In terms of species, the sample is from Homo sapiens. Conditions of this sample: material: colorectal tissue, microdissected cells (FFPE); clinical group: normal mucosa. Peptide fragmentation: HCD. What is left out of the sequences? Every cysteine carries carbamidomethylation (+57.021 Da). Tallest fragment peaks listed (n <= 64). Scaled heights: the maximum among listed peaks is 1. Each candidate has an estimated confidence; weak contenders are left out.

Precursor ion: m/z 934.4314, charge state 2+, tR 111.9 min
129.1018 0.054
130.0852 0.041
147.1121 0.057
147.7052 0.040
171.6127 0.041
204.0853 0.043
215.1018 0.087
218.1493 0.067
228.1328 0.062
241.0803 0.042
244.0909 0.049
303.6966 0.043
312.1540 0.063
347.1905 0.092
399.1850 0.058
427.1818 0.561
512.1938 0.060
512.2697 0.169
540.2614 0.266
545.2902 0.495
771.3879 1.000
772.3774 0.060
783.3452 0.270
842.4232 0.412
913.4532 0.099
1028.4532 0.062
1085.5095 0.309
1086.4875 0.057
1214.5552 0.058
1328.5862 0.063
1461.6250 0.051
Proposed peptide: (-17.03)-QTVDLNEGDAAPEPTEAK
Confidence: near certain
PTMs: cyclisation to pyroglutamate on the N-terminus | Formula: C78H122N20O33 | Precursor error: -0.0 ppm | Explained intensity: 90% | Backbone bonds with an ion: 12 of 17 | Protein: Breast carcinoma-amplified sequence 1 (BCAS1, O75363) | Residues: 414-431 | Observed mass: 1866.848 Da
Assigned peaks: 129.1018 -> y1-H2O; 130.0852 -> y1-NH3; 147.1121 -> y1; 215.1018 -> internal VD; 218.1493 -> y2; 228.1328 -> internal LN; 244.0909 -> internal NE; 312.1540 -> b3; 347.1905 -> y3; 399.1850 -> a4; 427.1818 -> b4; 512.2697 -> a5; 540.2614 -> b5; 545.2902 -> y5; 771.3879 -> y7; 783.3452 -> b7; 842.4232 -> y8; 913.4532 -> y9; 1085.5095 -> y11; 1214.5552 -> y12; 1328.5862 -> y13